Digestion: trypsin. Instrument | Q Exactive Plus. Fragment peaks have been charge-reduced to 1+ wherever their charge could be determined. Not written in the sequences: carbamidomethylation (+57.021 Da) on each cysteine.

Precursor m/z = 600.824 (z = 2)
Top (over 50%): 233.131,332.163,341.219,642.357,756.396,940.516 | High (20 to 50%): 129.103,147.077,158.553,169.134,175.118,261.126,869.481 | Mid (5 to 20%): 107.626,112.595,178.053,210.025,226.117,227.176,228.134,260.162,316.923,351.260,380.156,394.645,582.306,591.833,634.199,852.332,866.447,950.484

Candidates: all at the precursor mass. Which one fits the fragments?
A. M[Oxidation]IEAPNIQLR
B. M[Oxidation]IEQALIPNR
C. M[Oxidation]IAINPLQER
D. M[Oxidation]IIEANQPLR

Choose C, M[Oxidation]IAINPLQER.

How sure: 0.99
Fragment ions: [(175.118, "y1"), (228.134, "int IN"), (233.131, "a2"), (261.126, "b2"), (332.163, "b3"), (642.357, "y5"), (756.396, "y6"), (869.481, "y7"), (940.516, "y8")]